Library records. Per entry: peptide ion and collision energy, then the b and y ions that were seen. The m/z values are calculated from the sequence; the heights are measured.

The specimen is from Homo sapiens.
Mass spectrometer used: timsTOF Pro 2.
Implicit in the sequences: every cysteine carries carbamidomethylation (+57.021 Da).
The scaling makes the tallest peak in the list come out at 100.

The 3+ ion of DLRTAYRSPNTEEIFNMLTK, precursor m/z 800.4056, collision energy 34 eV
361.245 21 y3
385.219 48 b3
486.267 46 b4
606.328 39 y5
702.847 85 b12^2
753.396 52 y6
767.368 65 b13^2
866.480 30 y7
897.444 100 b15^2
954.466 48 b16^2
995.523 80 y8
1019.986 79 b17^2
1076.528 36 b18^2
1127.052 49 b19^2

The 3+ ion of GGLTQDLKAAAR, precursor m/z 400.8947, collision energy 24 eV
372.722 63 y7^2
407.227 47 b8^2
436.751 100 y8^2
457.241 24 b5
487.275 66 y9^2
543.817 66 y10^2
572.267 47 b6
629.409 48 y6
744.436 26 y7
813.446 24 b8
872.495 45 y8

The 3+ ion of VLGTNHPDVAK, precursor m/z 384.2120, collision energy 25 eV
317.218 86 y3
441.227 94 y8^2
467.243 100 b9^2
529.298 31 y5
780.400 51 y7
834.410 51 b8
881.448 78 y8

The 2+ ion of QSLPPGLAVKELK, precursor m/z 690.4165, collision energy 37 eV
216.098 53 b2
260.197 39 y2
329.182 41 b3
389.239 38 y3
426.235 43 b4
517.334 46 y4
693.393 19 b7
800.524 54 y7
857.545 37 y8
863.499 36 b9
954.598 50 y9
1051.651 100 y10
1120.636 43 b11
1164.735 51 y11
1251.767 33 y12